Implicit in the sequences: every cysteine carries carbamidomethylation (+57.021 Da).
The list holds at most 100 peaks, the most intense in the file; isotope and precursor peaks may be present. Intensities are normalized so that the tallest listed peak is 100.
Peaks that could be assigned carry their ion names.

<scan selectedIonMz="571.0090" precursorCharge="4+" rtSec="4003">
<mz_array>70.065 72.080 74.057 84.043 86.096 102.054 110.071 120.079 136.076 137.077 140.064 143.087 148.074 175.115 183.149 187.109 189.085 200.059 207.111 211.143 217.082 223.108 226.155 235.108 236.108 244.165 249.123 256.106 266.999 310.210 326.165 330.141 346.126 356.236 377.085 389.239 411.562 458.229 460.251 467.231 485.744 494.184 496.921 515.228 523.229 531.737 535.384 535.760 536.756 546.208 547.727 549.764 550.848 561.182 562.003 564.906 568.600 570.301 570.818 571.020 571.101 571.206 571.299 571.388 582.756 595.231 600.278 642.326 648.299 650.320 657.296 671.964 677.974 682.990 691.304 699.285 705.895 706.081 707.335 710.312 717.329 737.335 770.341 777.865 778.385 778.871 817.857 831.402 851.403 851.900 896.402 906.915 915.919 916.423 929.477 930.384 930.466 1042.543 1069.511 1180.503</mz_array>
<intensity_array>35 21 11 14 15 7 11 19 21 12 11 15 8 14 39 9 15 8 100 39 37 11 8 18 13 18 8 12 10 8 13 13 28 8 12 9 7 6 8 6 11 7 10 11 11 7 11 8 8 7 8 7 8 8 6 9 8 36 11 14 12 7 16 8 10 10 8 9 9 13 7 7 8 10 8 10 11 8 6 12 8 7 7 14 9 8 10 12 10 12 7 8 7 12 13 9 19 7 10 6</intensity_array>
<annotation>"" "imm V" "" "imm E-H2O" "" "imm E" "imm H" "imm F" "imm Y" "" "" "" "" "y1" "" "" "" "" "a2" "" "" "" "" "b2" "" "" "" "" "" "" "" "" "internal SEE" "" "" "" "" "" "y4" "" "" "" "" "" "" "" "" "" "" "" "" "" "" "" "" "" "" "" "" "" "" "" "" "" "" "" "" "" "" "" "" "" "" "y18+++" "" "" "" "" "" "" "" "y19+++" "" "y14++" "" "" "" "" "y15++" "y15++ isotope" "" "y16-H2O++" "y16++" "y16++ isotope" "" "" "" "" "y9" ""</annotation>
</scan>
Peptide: AYSEEFAADVEHFHTSVADR, probability 90%
Mods: none
Molecular formula: C100H141N27O35
Monoisotopic mass: 2280.0083 Da
Explained intensity: 28%
Cleavages seen: 8 of 19
From protein: Gas vesicle protein C (gvpC, Q02228)
Taxon: Haloferax mediterranei

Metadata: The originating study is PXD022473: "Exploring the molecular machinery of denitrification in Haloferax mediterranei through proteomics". Source species: Haloferax mediterranei ATCC 33500. Sample conditions: strain: R-4 (ATCC 33500); material: membrane fraction (detergent micelles); genotype: wild type; treatment: anaerobic with 50 mM nitrate (denitrifying); time: 6 days anaerobic incubation; medium: 20% salt water with 0.5% yeast extract; extract: Triton X-100 solubilised membrane proteins; method: reversed-phase peptide LC, positive ESI QTOF, Auto MS/MS. Protein cleavage by trypsin. Peptides were fragmented with CID.